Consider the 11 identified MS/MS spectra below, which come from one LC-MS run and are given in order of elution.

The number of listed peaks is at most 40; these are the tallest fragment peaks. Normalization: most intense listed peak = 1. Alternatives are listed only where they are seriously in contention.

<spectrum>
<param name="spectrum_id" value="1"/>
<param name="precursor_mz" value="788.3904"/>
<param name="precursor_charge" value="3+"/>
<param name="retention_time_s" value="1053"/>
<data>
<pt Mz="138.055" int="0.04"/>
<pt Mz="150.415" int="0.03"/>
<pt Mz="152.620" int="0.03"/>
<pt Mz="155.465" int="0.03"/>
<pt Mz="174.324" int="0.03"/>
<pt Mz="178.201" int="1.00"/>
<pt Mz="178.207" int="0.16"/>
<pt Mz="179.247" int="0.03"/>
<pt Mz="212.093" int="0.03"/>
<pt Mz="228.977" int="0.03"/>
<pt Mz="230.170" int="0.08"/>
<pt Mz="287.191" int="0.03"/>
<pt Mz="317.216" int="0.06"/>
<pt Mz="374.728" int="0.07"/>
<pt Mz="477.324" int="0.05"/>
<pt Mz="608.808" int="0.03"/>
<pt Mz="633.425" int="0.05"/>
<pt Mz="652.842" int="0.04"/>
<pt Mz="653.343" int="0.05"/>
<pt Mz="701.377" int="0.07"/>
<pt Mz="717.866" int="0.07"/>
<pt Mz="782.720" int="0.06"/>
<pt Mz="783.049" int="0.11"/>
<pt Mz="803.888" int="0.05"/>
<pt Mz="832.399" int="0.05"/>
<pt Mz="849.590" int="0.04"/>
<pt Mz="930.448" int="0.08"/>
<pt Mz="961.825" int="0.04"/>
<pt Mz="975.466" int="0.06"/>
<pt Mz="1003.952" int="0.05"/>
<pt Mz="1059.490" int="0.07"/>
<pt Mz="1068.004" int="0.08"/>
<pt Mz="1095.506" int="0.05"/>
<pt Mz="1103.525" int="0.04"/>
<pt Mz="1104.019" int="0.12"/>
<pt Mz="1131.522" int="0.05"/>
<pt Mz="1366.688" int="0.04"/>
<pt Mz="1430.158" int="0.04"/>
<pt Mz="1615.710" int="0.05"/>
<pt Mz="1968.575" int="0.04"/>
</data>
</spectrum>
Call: (+229.16)-GGAGTQGGDEAQGQGDDRTK(+229.16)
Certainty: highly likely, 90%
Alternatives: none
Calculated monoisotopic mass: 2362.1515 Da | Cleavages seen: 7 of 19
Labelled peaks:
783.05  parent-NH3(3+) M+1
230.17  whole tag
930.45  b9
1059.49  b10
374.73  y4(2+)
701.38  b6
317.22  y3(2+)
782.72  parent-NH3(3+)
477.32  y2
1615.71  b16
653.34  y10(2+) M+1
633.43  y3
652.84  y10(2+)
608.81  y9-NH3(2+)
287.19  b1

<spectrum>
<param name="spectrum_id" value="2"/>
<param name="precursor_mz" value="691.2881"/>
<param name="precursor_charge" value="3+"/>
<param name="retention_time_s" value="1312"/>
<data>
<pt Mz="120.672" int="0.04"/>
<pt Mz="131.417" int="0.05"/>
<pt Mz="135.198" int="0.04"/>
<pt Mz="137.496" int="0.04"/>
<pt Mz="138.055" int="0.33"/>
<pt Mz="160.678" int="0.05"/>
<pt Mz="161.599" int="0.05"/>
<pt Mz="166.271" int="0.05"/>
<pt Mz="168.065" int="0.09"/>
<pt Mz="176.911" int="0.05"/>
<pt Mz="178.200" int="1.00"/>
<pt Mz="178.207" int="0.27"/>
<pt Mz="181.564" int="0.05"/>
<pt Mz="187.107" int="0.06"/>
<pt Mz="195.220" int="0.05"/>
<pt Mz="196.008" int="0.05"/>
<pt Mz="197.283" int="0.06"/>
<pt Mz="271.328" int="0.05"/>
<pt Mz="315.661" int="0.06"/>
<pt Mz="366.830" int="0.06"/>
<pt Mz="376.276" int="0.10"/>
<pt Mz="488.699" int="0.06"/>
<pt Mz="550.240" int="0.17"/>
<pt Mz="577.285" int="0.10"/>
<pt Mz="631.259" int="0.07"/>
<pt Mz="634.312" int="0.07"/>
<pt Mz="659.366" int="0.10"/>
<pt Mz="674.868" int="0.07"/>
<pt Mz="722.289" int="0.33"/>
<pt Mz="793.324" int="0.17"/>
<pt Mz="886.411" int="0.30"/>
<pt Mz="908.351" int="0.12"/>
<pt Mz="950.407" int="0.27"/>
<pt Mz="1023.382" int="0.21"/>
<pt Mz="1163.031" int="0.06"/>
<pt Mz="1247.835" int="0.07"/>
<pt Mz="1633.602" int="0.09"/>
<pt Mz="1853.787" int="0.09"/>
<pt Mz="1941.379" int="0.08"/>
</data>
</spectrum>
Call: (+229.16)-M(+15.99)AEGGSGDVDDAGDC(+57.02)SGAR
Certainty: highly likely, 90%
Alternatives: none
Calculated monoisotopic mass: 2070.8422 Da | Cleavages seen: 8 of 18
Labelled peaks:
722.29  y7
886.41  b8-CH4SO
950.41  b8
1023.38  y10
793.32  y8
550.24  y5
908.35  y9
577.29  b3
634.31  b4

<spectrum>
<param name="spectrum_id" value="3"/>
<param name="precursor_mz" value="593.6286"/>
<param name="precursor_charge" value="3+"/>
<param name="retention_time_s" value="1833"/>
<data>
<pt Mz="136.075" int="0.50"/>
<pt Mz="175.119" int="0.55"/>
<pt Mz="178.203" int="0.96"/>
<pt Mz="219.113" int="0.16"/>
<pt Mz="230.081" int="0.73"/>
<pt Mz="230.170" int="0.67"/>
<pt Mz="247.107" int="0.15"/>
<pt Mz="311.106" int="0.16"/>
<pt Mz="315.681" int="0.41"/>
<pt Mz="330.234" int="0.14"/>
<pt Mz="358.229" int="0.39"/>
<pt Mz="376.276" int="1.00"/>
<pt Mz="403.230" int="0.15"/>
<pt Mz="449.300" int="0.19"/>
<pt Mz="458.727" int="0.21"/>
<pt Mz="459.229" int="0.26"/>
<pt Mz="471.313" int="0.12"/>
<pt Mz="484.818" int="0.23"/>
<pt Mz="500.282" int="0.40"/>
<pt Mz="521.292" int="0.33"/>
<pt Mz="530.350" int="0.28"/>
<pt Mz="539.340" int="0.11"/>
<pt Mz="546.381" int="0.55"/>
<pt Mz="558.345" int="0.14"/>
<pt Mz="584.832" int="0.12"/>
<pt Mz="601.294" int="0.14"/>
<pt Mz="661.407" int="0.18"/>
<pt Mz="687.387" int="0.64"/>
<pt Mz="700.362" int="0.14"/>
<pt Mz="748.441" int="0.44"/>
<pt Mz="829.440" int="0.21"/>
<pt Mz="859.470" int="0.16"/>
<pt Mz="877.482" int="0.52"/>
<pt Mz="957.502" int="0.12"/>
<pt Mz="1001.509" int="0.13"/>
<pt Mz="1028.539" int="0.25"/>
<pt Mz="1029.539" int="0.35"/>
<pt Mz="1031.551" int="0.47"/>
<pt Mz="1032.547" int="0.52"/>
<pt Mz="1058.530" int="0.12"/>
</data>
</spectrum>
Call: (+229.16)-QYHGSGGVVM(+15.99)DVER
Certainty: highly likely, 90%
Alternatives: none
Calculated monoisotopic mass: 1777.8620 Da | Cleavages seen: 5 of 13
Labelled peaks:
230.17  whole tag
175.12  y1
136.08  imm Y
358.23  b1
521.29  b2
458.73  b7(2+)
403.23  y3
330.23  a1
601.29  y5-CH4SO
700.36  y6-CH4SO
Likely co-fragmented peptide: (+229.16)-QLSEPVER, charge 2, m/z 593.84; its peaks: b2 471.31, y4 500.28, b3 558.35, b4 687.39, y7 829.44

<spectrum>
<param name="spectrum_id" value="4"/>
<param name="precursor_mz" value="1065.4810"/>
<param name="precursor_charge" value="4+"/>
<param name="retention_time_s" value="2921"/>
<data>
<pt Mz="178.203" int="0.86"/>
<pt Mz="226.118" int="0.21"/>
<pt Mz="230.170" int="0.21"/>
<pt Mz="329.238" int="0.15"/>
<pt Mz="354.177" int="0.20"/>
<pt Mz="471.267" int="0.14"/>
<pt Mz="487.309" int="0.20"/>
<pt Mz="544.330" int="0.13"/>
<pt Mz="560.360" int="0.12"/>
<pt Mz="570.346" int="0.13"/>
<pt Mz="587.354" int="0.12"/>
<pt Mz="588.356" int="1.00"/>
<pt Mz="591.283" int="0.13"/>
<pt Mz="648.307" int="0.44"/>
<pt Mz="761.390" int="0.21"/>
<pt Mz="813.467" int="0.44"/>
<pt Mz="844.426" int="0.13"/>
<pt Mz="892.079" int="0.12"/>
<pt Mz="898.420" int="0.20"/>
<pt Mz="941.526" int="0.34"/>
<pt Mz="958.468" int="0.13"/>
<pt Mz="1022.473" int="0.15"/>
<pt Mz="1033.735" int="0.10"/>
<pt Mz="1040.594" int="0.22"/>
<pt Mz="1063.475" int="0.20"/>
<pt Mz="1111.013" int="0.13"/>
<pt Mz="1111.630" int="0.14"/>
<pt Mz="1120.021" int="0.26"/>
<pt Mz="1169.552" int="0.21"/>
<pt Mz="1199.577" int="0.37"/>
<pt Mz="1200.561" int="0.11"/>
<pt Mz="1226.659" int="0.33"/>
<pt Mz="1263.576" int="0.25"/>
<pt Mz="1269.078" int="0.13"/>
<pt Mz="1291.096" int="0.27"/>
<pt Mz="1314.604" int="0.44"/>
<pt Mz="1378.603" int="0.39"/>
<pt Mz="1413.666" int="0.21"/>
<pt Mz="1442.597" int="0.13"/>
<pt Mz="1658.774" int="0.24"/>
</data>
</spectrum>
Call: (+229.16)-VGTTPQQVADSDDDHSEGGLVENHVDGTM(+15.99)NM(+15.99)LGGGSSAGR
Certainty: highly likely, 90%
Alternatives: none
Calculated monoisotopic mass: 4257.8978 Da | Cleavages seen: 19 of 39
Labelled peaks:
588.36  b4
813.47  b6
648.31  y8
1378.60  y15-CH4SO
941.53  b7
1226.66  b10
1291.10  b23(2+)
1120.02  b20(2+)
1263.58  y14-CH4SO
1658.77  b14
1040.59  b8
1169.55  b21(2+)
761.39  y9
226.12  internal PQ
230.17  whole tag
487.31  b3
1063.48  b19(2+)
898.42  b15(2+)
354.18  internal PQQ
329.24  b1
1022.47  y11
1111.63  b9
1442.60  y15
958.47  y11-CH4SO
591.28  y7
844.43  y10-CH4SO
570.35  b4-H2O
1111.01  b20-H2O(2+)
560.36  a4

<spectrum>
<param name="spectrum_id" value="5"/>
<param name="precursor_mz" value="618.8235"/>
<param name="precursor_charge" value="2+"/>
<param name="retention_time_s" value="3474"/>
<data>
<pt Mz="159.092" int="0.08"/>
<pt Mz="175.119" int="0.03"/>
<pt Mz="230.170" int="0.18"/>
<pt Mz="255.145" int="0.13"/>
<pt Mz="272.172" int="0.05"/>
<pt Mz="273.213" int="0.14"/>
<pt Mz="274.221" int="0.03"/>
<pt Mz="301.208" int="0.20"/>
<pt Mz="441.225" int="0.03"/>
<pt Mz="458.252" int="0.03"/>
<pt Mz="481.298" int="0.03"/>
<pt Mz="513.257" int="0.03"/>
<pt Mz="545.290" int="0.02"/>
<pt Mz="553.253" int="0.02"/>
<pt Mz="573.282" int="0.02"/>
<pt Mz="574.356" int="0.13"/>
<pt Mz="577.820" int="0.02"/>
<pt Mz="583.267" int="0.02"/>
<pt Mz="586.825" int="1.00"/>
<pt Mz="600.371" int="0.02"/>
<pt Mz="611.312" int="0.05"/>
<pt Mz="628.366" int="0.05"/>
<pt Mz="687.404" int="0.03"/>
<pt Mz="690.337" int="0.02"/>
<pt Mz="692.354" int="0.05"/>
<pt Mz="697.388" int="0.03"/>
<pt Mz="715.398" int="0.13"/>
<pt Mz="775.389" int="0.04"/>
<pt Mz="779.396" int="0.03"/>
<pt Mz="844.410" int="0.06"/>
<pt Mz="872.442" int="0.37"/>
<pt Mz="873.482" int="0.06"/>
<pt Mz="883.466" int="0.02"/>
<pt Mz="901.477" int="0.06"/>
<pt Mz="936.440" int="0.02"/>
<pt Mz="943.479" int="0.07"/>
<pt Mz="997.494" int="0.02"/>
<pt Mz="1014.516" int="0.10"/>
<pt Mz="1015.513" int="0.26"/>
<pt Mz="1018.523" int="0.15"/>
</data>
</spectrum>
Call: (+229.16)-APM(+15.99)FSWPR
Certainty: almost certain, 99%
Alternatives: none
Calculated monoisotopic mass: 1235.6324 Da | Cleavages seen: 5 of 7
Labelled peaks:
586.83  parent-CH4SO(2+)
872.44  y7-CH4SO
301.21  b1
230.17  whole tag
273.21  a1
715.40  b5-CH4SO
255.15  y2-NH3
159.09  imm W
901.48  b6-CH4SO
272.17  y2
628.37  b4-CH4SO
775.39  y6-CH4SO
779.40  b5
175.12  y1
481.30  b3-CH4SO
458.25  y3
441.23  y3-NH3
936.44  y7
545.29  b3

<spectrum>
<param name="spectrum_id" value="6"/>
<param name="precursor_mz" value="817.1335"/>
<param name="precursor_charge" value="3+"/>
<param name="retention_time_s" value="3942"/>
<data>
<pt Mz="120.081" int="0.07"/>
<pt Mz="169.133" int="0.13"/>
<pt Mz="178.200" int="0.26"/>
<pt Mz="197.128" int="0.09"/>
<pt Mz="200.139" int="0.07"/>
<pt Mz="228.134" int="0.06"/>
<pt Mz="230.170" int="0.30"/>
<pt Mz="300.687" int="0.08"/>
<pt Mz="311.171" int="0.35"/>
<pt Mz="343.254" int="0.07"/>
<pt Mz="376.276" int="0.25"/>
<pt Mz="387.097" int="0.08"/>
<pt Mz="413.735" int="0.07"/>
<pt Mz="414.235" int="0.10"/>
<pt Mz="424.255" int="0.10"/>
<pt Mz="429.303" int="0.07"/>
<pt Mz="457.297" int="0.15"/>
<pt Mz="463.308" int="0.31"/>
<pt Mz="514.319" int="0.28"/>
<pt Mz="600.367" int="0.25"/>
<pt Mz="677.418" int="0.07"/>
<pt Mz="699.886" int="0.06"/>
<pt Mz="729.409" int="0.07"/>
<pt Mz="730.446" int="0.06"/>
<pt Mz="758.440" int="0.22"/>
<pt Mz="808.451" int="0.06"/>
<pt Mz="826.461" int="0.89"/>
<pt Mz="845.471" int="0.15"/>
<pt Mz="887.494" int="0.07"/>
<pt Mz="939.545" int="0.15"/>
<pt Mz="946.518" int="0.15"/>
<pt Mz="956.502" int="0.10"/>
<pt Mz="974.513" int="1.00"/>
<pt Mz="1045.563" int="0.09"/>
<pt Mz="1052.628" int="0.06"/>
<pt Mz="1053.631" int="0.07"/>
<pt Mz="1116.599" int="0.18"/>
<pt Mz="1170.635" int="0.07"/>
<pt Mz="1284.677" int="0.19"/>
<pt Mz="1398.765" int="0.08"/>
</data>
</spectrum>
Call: (+229.16)-GGIGPFSEPVNIIIPEHSK(+229.16)
Certainty: almost certain, 99%
Alternatives: none
Calculated monoisotopic mass: 2448.3782 Da | Cleavages seen: 14 of 18
Labelled peaks:
974.51  b8
826.46  y5
311.17  internal PVN
463.31  y2
230.17  whole tag
514.32  b4
376.28  y1
600.37  y3
758.44  b6
1284.68  b11
946.52  a8
457.30  b3
845.47  b7
939.55  y6
169.13  internal PV-CO
424.26  internal PVNI
956.50  b8-H2O
197.13  internal PV
300.69  y3(2+)
413.74  y5(2+)
729.41  y4
1170.64  b10
429.30  a3
1053.63  y7 M+1
200.14  internal NI-CO
120.08  imm F
1052.63  y7
228.13  internal NI
730.45  a6
808.45  y5-H2O

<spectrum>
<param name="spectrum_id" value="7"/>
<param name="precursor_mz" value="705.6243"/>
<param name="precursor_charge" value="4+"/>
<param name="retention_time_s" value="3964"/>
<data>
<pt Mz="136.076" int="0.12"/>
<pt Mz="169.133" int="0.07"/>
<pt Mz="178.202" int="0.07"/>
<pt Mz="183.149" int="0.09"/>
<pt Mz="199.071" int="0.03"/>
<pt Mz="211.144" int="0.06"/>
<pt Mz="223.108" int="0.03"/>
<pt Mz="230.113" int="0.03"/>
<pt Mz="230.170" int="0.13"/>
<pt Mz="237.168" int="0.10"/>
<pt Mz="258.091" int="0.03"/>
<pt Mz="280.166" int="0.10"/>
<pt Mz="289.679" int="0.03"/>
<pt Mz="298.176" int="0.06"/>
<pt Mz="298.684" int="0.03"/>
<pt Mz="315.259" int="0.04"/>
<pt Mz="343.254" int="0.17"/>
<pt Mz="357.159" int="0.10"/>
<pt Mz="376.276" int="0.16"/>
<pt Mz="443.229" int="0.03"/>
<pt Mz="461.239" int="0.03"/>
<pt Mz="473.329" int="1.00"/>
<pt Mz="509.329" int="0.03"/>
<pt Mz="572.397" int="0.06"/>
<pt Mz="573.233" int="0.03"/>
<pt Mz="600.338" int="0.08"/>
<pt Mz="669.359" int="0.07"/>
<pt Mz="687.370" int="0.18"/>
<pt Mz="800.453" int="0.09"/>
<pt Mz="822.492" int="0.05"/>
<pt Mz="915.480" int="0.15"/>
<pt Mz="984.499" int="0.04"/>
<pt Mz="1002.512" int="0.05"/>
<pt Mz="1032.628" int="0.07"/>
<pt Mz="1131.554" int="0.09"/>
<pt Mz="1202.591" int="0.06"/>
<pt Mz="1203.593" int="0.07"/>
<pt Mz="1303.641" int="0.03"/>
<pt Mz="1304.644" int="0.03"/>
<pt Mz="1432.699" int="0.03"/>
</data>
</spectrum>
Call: (+229.16)-LPC(+57.02)SLDSEATQC(+57.02)PVPLSYVPK(+229.16)
Certainty: almost certain, 99%
Alternatives: none
Calculated monoisotopic mass: 2818.4651 Da | Cleavages seen: 14 of 20
Labelled peaks:
473.33  y2
687.37  b4
343.25  b1
376.28  y1
915.48  b6
230.17  whole tag
136.08  imm Y
280.17  internal PLS-H2O
357.16  internal C(+57.02)PV
237.17  y2(2+)
800.45  b5
1131.55  b8
183.15  internal PL-CO
600.34  b3
1032.63  y7
1203.59  b9 M+1
669.36  b4-H2O
298.18  internal PLS
572.40  y3
211.14  internal PL
1202.59  b9
1002.51  b7
822.49  y5
315.26  a1
984.50  b7-H2O
230.11  internal TQ
573.23  internal PC(+57.02)SLD
1304.64  b10 M+1
461.24  internal PLSY
1303.64  b10
258.09  internal PC(+57.02)

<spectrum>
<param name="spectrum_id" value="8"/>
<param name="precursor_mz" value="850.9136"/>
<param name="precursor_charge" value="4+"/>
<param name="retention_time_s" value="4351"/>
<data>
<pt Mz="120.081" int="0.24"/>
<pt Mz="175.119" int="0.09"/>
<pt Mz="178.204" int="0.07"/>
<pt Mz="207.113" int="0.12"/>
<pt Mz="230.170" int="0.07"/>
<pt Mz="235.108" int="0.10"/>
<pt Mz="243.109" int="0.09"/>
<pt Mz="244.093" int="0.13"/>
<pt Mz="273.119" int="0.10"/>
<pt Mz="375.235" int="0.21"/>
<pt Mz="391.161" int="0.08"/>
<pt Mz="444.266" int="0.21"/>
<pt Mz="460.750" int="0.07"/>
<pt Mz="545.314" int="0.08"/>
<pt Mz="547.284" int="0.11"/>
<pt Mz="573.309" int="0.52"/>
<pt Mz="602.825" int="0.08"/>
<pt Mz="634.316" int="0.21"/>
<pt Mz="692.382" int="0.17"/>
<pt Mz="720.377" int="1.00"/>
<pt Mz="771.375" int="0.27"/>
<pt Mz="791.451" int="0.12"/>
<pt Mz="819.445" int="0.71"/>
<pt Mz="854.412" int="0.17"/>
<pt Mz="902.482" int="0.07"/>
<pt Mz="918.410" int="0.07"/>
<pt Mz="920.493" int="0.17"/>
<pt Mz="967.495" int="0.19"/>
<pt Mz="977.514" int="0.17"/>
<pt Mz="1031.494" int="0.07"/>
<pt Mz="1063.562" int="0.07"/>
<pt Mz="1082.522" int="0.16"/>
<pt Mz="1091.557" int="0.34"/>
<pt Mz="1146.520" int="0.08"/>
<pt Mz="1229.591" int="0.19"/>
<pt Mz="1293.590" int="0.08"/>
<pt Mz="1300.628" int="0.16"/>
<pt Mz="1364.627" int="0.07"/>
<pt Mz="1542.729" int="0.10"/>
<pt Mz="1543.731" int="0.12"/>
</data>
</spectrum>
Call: (+229.16)-VDEFVTGNLSFDQINQAFDLM(+15.99)HSGDSIR
Certainty: almost certain, 99%
Alternatives: none
Calculated monoisotopic mass: 3399.6244 Da | Cleavages seen: 17 of 27
Labelled peaks:
720.38  b4
819.45  b5
573.31  b3
1091.56  b8
771.38  y7
120.08  imm F
375.24  y3
444.27  b2
634.32  y6
967.50  y9-CH4SO
1229.59  y11-CH4SO
692.38  a4
920.49  b6
977.51  b7
854.41  y8-CH4SO
1300.63  y12-CH4SO
1082.52  y10-CH4SO
244.09  internal DQ
1543.73  y14-CH4SO M+1
791.45  a5
207.11  internal SF-CO
547.28  y5
273.12  internal TGN
235.11  internal SF
1542.73  y14-CH4SO
175.12  y1
243.11  internal NQ
1146.52  y10
391.16  internal FDQ
545.31  a3
1293.59  y11
1364.63  y12
1063.56  a8
1031.49  y9
918.41  y8
902.48  b6-H2O
230.17  whole tag

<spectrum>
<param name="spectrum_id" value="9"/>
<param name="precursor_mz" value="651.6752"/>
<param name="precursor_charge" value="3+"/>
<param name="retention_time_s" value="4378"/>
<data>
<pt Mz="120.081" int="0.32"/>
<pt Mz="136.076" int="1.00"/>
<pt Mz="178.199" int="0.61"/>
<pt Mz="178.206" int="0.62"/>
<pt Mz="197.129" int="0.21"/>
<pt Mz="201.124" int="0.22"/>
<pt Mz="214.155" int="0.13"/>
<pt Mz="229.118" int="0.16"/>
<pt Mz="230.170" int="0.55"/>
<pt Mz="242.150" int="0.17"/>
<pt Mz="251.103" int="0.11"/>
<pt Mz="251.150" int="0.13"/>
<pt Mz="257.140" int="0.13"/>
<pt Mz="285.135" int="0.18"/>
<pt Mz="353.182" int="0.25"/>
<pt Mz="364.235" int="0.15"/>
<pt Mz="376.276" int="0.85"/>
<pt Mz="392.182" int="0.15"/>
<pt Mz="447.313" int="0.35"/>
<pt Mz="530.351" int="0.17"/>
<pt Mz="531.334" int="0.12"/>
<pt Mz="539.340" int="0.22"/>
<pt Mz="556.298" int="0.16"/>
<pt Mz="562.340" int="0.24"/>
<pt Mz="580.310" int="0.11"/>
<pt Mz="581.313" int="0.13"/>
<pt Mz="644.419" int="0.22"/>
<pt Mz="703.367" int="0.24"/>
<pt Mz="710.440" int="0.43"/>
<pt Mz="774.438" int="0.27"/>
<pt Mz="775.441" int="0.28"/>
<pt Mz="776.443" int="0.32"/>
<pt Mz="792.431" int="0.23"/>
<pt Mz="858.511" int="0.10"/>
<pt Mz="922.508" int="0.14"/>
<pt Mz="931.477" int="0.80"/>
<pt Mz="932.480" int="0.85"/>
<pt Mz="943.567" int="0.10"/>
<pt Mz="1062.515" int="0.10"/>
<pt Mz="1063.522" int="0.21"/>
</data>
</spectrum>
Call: (+229.16)-YYFLDMVTEDAK(+229.16)
Certainty: almost certain, 99%
Alternatives: none
Calculated monoisotopic mass: 1952.0007 Da | Cleavages seen: 8 of 11
Labelled peaks:
136.08  imm Y
376.28  y1
932.48  b5 M+1
931.48  b5
230.17  whole tag
447.31  y2
120.08  imm F
703.37  b3
562.34  y3
792.43  y5
556.30  b2
1062.52  b6

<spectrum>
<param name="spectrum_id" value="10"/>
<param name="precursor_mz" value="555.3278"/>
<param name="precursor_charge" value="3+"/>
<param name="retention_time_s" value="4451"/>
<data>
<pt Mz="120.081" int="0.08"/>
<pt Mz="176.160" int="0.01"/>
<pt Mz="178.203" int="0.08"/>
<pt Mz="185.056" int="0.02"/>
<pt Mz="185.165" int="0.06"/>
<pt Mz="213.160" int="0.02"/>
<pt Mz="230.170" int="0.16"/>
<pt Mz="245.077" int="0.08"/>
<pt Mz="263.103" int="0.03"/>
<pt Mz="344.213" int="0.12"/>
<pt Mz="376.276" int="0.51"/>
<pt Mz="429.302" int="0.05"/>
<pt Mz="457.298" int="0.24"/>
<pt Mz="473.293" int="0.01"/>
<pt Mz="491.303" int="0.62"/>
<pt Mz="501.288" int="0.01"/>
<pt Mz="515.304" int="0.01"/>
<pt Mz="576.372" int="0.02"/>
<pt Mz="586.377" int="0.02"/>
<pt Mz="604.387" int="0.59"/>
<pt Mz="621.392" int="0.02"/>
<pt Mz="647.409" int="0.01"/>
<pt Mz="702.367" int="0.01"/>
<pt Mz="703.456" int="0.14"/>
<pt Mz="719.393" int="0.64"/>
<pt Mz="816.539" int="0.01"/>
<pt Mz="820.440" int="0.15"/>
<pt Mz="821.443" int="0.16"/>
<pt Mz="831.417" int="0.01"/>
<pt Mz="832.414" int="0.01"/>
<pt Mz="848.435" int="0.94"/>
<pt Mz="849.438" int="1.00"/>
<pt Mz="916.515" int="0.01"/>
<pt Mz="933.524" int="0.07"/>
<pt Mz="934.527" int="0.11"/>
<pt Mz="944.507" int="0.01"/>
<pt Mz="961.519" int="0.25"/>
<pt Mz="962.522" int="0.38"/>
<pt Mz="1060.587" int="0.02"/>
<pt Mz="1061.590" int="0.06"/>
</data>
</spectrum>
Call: (+229.16)-NLFDELVLDK(+229.16)
Certainty: almost certain, 99%
Alternatives: none
Calculated monoisotopic mass: 1662.9598 Da | Cleavages seen: 8 of 9
Labelled peaks:
849.44  b5 M+1
848.44  b5
719.39  b4
491.30  y2
604.39  y3
376.28  y1
961.52  b6
457.30  b2
230.17  whole tag
821.44  a5 M+1
820.44  a5
703.46  y4
344.21  b1
120.08  imm F
245.08  internal DE
933.52  a6
185.17  internal LV-CO
429.30  a2
263.10  internal FD
1060.59  b7
576.37  a3
586.38  y3-H2O
213.16  internal LV
702.37  b4-NH3
816.54  y5
832.41  b5-NH3 M+1
473.29  y6(2+)
831.42  b5-NH3

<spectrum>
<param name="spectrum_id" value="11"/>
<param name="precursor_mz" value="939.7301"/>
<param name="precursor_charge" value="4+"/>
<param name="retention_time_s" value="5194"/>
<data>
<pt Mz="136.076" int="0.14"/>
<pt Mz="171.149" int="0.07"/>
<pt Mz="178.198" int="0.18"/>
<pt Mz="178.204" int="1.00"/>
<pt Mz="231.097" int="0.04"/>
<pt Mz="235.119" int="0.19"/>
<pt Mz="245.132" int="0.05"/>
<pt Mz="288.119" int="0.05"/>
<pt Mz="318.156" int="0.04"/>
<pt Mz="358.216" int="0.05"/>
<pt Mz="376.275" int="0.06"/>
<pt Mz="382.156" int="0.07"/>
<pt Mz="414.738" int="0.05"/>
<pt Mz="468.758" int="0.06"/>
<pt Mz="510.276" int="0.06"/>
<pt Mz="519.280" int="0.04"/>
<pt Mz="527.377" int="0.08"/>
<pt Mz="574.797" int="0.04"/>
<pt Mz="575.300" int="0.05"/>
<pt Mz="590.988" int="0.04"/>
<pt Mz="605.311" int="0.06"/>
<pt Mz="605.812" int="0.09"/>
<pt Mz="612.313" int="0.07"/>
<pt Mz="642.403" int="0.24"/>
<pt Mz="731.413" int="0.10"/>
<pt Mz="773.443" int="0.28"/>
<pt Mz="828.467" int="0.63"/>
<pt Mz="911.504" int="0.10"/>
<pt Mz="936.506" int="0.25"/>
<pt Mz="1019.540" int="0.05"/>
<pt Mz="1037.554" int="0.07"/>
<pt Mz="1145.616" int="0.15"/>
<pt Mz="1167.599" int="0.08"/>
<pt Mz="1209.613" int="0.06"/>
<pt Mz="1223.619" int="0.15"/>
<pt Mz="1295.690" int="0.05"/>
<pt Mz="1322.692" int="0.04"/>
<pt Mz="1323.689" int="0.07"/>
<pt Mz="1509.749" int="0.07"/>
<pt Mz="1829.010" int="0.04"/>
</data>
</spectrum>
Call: (+229.16)-AIIDMYTEGVADLEIMILYYPHM(+15.99)PPEEK(+229.16)
Certainty: highly likely, 90%
Alternatives: none
Calculated monoisotopic mass: 3754.8954 Da | Cleavages seen: 11 of 27
Labelled peaks:
828.47  y5
773.44  b5
936.51  b6
642.40  b4
235.12  internal PH
1223.62  b9
1145.62  y8-CH4SO
136.08  imm Y
731.41  y4
911.50  y6-CH4SO
605.81  y8(2+) M+1
527.38  b3
1037.55  b7
382.16  internal PHM(+15.99)
1209.61  y8
605.31  y8(2+)
376.28  y1
414.74  y5(2+)
358.22  internal IMI
245.13  internal IM
1019.54  b7-H2O
288.12  internal TEG
231.10  internal TE
1322.69  b10

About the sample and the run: Sample organism: Mus musculus. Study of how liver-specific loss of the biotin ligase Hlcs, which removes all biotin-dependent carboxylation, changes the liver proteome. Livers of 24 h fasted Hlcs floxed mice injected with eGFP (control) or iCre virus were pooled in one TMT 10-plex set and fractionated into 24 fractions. Conditions of this sample: run type: fraction series; material: liver; genotype: Hlcs floxed; time: 24 h fasted; tmt mix: eGFP-injected control and iCre-injected Hlcs liver knockout; fraction: 8. Digestion of the proteins employed trypsin. Which instrument and fragmentation? Orbitrap Fusion Lumos and HCD.